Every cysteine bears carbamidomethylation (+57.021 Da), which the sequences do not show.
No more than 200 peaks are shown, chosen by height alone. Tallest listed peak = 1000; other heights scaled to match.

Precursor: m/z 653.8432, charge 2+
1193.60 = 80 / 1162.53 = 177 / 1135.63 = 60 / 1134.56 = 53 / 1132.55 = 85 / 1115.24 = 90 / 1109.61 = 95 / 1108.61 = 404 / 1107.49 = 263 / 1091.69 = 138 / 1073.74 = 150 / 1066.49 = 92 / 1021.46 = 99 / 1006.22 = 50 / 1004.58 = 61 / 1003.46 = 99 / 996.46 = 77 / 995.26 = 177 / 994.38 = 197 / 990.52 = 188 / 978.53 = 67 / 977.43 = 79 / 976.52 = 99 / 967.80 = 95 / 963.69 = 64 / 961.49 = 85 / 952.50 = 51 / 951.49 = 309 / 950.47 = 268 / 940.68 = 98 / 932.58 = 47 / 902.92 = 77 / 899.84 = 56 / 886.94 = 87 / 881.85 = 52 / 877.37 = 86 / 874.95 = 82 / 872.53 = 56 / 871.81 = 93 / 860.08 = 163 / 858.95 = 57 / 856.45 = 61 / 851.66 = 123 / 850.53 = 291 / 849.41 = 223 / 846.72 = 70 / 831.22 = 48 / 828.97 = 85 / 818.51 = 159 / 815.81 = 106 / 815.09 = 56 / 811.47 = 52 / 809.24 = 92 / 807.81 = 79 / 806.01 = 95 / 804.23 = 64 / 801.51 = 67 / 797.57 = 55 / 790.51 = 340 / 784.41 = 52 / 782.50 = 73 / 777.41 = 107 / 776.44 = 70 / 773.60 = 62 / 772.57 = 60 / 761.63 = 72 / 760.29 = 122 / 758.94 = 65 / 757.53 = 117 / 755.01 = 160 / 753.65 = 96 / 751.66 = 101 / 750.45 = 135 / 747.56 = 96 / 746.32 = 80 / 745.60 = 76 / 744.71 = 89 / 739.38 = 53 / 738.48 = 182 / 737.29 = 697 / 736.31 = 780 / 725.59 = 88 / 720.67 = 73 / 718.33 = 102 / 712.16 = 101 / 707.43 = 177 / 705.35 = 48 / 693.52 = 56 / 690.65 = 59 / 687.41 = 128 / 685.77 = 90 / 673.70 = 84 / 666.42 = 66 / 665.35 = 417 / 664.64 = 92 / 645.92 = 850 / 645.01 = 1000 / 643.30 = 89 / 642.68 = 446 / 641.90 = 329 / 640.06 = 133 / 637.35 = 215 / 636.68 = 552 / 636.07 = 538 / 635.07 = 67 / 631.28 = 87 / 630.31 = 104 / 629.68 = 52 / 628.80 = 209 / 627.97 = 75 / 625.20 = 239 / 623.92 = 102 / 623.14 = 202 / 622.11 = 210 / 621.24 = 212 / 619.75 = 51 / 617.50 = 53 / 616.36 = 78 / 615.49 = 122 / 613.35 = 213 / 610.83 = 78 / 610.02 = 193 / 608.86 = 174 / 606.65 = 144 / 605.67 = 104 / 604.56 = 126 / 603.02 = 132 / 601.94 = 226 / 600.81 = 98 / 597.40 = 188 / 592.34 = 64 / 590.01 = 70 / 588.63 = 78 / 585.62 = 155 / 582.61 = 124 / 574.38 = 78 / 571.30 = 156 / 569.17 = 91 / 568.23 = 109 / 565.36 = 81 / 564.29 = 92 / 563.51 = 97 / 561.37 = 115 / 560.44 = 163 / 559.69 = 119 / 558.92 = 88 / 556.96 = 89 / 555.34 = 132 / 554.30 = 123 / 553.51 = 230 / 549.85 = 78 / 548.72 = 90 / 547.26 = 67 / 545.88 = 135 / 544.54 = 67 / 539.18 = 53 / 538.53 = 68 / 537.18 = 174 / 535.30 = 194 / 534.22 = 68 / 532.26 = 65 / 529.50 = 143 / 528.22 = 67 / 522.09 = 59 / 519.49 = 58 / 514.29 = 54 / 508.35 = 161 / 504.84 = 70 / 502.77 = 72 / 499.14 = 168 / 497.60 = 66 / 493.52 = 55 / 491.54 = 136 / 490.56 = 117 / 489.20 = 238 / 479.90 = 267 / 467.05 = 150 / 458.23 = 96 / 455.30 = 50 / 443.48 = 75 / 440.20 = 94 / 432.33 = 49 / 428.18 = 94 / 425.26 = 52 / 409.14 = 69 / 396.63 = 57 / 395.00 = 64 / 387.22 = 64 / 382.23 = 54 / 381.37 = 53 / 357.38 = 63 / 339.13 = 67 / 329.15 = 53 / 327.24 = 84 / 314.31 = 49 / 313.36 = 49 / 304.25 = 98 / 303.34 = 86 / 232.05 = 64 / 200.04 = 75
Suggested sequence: IGSVTIATNM(ox)AGR
Confidence: 0.99
Chemical formula: C53H95N17O19S; Calculated monoisotopic mass: 1305.6711 Da; Precursor error: +0.6 ppm; Matched intensity: 14%; Taxon: Ceratopteris richardii; Stretches of unproven order: G2-V4, N9-A11
Identified fragments: 232.05 is y2, 564.29 is y5, 665.35 is y6, 736.31 is y7, 849.41 is y8, 950.47 is y9, 1193.60 is y12, 458.23 is b5, 571.30 is b6, 1132.55 is b12, 547.26 is y5-NH3, 718.33 is y7-H2O, 339.13 is b4-H2O, 440.20 is b5-H2O, 645.01 is parent-H2O^2, 666.42 is y6 M+1

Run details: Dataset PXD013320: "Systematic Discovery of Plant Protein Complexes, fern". Biological source: Ceratopteris richardii. The sample: run type: fraction series; material: frond extract; extract: native extract, size exclusion chromatography. The digestion used trypsin. For these measurements the instrument was Orbitrap Fusion. Fragment m/z values are accurate only to about 0.5.